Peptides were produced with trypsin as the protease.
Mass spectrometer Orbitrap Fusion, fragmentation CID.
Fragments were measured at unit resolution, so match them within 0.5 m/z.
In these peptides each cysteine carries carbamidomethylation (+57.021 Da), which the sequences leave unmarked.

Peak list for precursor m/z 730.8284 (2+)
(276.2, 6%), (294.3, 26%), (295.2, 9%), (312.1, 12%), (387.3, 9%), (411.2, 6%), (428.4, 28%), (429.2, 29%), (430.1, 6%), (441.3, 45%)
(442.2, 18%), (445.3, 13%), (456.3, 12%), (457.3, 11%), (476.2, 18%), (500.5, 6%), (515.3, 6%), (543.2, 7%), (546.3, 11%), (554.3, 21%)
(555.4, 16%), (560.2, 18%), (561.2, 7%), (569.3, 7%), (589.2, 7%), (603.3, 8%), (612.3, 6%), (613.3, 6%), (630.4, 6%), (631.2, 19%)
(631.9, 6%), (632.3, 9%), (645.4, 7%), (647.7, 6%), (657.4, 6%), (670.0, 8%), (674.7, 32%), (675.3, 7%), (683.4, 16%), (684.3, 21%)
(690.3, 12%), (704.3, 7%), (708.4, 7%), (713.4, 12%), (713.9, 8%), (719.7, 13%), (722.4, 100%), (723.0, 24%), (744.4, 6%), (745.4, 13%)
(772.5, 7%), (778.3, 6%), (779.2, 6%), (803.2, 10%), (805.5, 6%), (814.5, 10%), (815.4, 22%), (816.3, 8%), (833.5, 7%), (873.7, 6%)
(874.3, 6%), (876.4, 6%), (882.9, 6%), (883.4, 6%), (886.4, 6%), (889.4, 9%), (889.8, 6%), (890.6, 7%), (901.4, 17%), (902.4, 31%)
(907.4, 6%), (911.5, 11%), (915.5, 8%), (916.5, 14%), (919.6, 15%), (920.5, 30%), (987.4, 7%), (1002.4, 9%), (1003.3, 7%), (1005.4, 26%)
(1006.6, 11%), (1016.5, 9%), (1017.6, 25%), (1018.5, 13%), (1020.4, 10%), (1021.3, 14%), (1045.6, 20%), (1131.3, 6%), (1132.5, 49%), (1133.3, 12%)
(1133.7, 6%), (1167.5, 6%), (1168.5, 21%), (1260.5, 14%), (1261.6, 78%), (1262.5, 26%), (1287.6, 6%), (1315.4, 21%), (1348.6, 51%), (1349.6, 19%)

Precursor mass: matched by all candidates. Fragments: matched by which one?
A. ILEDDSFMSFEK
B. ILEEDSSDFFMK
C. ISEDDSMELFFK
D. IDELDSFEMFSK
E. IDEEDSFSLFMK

C (ISEDDSMELFFK). Ion matches (b and y): 2 for A, 3 for B, 18 for C, 1 for D and 3 for E.

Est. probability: 0.99
Fragment assignments: y2-H2O 276.2 | y2 294.3 | b3-H2O 312.1 | y3 441.3 | y3 M+1 442.2 | b4 445.3 | y4 554.3 | b5 560.2 | b5 M+1 561.2 | y11^2+ 674.7 | y5 683.4 | b7 778.3 | y6 814.5 | y7-H2O 883.4 | b8-H2O 889.4 | y7 901.4 | b8 907.4 | b9-H2O 1002.4 | y8 1016.5 | b9 1020.4 | b10 1167.5 | y10 1260.5